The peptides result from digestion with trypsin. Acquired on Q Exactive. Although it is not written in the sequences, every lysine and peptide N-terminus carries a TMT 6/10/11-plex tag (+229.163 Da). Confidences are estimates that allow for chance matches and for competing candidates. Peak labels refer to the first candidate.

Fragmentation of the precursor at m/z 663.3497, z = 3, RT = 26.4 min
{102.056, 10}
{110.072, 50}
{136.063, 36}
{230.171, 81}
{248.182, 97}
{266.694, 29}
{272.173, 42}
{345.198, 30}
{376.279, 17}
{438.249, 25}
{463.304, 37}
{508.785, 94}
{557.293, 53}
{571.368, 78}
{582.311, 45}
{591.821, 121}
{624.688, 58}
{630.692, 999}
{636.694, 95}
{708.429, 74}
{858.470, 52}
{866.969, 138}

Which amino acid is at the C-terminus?
R, that is, arginine.

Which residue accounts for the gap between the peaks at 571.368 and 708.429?
The spacing of 137.061 matches histidine (H), whose residue mass is 137.059.

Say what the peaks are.
266.694 is y2^2, 508.785 is y6^2, 345.198 is b1, 571.368 is b3, 708.429 is b4, 591.821 is y8-H3PO4^2, 858.470 is b11-H3PO4^2, 630.692 is precursor-H3PO4^3, 102.056 is Imm-E, 110.072 is Imm-H, 230.171 is tag ion

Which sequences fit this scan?
1. DLLHPS[Phospho]PEEEKR | 99%

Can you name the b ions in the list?
b1, b3 and b4.

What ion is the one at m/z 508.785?
The ion y6^2 accounts for m/z 508.785: the last 6 residues (PEEEKR), charge 2+.